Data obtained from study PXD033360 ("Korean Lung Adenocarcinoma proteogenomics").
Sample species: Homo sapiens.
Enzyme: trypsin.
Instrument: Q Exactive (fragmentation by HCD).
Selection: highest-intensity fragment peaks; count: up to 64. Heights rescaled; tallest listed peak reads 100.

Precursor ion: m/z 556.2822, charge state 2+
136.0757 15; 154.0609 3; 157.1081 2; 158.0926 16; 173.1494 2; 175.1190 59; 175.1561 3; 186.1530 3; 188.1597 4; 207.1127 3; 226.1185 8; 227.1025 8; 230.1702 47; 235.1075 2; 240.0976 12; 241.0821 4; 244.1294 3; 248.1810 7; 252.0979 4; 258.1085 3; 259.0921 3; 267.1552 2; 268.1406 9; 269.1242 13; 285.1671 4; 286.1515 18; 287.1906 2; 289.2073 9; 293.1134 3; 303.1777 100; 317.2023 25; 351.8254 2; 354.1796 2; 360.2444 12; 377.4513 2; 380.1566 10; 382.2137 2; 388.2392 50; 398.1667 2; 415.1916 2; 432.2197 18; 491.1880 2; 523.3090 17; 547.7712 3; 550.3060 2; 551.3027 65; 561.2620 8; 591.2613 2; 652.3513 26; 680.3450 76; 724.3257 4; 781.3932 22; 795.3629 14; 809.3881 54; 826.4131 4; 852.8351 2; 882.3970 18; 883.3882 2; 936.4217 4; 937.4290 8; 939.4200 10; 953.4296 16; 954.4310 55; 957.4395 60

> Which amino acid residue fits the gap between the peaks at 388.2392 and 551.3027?
A residue mass of 163.0633, that of tyrosine (Y), matches the observed gap of 163.0635.

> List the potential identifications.
(tmt)-SAYEEQR
Est. probability: 99%
Not ruled out: none found

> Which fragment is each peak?
* 136.0757 = immonium Y
* 157.1081 = y1-H2O
* 158.0926 = y1-NH3
* 175.1190 = y1
* 207.1127 = int. AY-CO
* 230.1702 = whole tag
* 235.1075 = int. AY
* 240.0976 = int. EQ-H2O
* 241.0821 = int. EE-H2O
* 258.1085 = int. EQ
* 259.0921 = int. EE
* 285.1671 = y2-H2O
* 286.1515 = y2-NH3
* 289.2073 = a1
* 293.1134 = int. YE
* 303.1777 = y2
* 317.2023 = b1
* 360.2444 = a2
* 388.2392 = b2
* 415.1916 = y3-NH3
* 432.2197 = y3
* 523.3090 = a3
* 547.7712 = precursor-NH3^2+
* 551.3027 = b3
* 561.2620 = y4
* 652.3513 = a4
* 680.3450 = b4
* 724.3257 = y5
* 781.3932 = a5
* 795.3629 = y6
* 809.3881 = b5